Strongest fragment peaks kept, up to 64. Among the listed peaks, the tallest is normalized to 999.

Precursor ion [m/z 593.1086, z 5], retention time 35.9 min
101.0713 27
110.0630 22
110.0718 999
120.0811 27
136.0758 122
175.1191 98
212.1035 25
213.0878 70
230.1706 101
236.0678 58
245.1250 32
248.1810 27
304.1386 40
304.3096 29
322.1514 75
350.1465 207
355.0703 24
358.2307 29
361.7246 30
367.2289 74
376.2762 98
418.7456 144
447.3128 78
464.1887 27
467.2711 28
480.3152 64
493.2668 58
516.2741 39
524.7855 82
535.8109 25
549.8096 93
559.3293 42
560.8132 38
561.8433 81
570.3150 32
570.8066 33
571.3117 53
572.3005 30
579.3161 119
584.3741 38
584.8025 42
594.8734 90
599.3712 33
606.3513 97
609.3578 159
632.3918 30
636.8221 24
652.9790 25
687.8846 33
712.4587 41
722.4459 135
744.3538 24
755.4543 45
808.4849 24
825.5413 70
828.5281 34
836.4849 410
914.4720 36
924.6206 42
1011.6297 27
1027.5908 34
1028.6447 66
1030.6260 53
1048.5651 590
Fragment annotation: 376.2762 [y(1)], 447.3128 [y(2)], 632.3918 [y(4)], 572.3005 [y(8)++], 636.8221 [y(9)++], 493.2668 [b(7)++], 549.8096 [b(8)++], 606.3513 [b(9)++], 687.8846 [b(10)++], 101.0713 [imm Q], 120.0811 [imm F], 136.0758 [imm Y], 230.1706 [whole tag]
Call: (+229.16)-TSRPENAIIYSNNEDFQVGQAK(+229.16) with a sodium ion in place of a proton (+21.982 Da); the site is not settled (confidence 0.40) or none of these (confidence 0.60)
Measured neutral mass: 2960.507 Da

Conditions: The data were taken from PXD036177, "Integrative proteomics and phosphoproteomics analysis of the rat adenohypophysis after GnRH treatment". Sample species: Rattus norvegicus. Recorded for this sample: material: adenohypophysis; multiplexed conditions: negative control and GnRH (gonadorelin) treated. The peptides come from proteins digested with trypsin. The mass spectrometer used was Q Exactive HF, with HCD as the fragmentation method.